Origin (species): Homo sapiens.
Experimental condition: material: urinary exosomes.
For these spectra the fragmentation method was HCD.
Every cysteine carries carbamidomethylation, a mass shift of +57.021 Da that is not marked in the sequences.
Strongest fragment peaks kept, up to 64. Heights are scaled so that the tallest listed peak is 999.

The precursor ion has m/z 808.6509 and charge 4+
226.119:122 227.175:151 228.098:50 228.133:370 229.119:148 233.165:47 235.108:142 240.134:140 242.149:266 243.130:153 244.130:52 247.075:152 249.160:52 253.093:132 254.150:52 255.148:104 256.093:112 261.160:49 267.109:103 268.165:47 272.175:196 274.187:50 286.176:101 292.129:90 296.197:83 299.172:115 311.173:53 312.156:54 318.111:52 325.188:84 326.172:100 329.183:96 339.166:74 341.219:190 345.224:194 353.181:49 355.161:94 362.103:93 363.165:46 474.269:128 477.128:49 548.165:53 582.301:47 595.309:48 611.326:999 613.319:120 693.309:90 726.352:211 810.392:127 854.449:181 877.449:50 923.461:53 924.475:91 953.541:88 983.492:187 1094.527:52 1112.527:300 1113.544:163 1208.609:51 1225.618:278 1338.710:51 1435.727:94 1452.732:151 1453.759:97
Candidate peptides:
  SLDDMDALKDSFSQLINLLEEKDHEAVR - strong
Modified residues: none | Formula: C138H223N37O50S | Calculated monoisotopic mass: 3230.5765 Da | Explained intensity: 67% | Bond coverage: 11 of 27 | Neutral mass: 3230.574 Da
Explained peaks:
274.187	y2 +VR
345.224	y3 +A
474.269	y4 +E
611.326	y5 +H
726.352	y6 +D
854.449	y7 +K
983.492	y8 +E
1112.527	y9 +E
1225.618	y10 +L
613.319	y10++
1338.710	y11 +L
1452.732	y12 +N
355.161	y6-NH3++
1094.527	y9-H2O
1208.609	y10-NH3
1435.727	y12-NH3
1113.544	y19-NH3++
227.175	int LI
228.133	int IN
229.119	int LD
235.108	int SF
242.149	int QL
244.130	int KD
247.075	int DM
253.093	int DH
267.109	int HE
311.173	int SQL-H2O
318.111	int MDA
329.183	int SQL
341.219	int LIN
362.103	int DDM
363.165	int FSQ
477.128	int DDMD